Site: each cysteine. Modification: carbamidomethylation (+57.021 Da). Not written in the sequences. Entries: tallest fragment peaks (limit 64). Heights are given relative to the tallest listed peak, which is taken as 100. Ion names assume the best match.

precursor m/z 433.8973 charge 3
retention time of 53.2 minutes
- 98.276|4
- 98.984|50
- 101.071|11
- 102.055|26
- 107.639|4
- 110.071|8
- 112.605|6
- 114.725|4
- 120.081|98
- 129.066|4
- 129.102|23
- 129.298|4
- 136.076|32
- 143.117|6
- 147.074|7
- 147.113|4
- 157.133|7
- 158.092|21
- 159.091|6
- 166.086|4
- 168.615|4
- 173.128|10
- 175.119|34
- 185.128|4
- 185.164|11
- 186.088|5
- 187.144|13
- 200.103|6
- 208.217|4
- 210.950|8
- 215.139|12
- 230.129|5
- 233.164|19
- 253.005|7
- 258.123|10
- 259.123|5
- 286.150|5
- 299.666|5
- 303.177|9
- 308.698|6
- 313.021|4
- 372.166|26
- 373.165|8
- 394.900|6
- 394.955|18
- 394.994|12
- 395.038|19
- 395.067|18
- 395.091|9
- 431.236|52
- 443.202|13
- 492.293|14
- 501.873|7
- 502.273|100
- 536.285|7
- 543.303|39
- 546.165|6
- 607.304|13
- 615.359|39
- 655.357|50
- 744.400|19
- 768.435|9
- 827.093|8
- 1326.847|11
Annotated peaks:
502.273: y4
431.236: y3
615.359: y5
175.119: y1
102.055: immonium E
372.166: b3
158.092: y1-NH3
744.400: y6
443.202: b4
101.071: immonium Q
258.123: b2
303.177: y2
159.091: immonium W
286.150: y2-NH3
299.666: y5-NH3++
230.129: a2
Possible sequences:
1) AWNALEIAQQR, 99%
Modifications: none
Theoretical neutral mass: 1298.6731 Da
Error: -2.4 ppm
Cleavages seen: 9 of 10
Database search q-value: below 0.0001
Source protein: Glycogen debranching enzyme (A0A3Q0KC14)
Organism: Schistosoma mansoni
Residues whose order the peaks leave open: A1-W2

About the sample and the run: Sample species: Schistosoma mansoni. Recorded for this sample: material: esophageal fragment of adult worm; time: adult, 45 days after mouse infection. enzyme=trypsin. MS/MS acquired on Q Exactive HF.